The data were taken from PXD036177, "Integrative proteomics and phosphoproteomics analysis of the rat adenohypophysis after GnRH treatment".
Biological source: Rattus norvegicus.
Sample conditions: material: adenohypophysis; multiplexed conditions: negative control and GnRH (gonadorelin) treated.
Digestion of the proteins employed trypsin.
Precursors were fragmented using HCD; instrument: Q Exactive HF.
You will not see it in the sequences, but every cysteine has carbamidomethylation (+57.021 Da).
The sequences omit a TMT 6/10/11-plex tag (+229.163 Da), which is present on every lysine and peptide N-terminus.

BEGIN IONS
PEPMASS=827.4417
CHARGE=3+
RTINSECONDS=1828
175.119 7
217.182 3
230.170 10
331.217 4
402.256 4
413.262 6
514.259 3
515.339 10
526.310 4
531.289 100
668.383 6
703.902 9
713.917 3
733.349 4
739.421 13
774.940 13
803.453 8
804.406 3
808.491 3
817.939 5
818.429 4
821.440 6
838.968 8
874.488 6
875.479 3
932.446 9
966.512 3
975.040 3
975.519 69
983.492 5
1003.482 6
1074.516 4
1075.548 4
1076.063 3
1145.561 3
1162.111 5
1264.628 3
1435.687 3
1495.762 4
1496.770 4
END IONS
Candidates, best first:
#1 TALPGRPEAAAAAAAGAASDPATSR (99%)
Monoisotopic mass: 2479.2982 Da
Error: +2.0 ppm
Explained intensity: 88%
Cleavages seen: 14 of 24
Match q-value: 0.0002
Annotated peaks: 175.119 y1; 531.289 y5; 733.349 y7; 932.446 y10; 1003.482 y11; 1074.516 y12; 1145.561 y13; 983.492 y22^2+; 1075.548 y24^2+; 331.217 b1; 402.256 b2; 515.339 b3; 413.262 b6^2+; 526.310 b8^2+; 668.383 b12^2+; 703.902 b13^2+; 739.421 b14^2+; 774.940 b15^2+; 803.453 b16^2+; 838.968 b17^2+; 874.488 b18^2+; 975.519 b20^2+; 514.259 y5-NH3; 808.491 b6-NH3; 966.512 b20-H2O^2+; 821.440 precursor-H2O^3+; 230.170 tag ion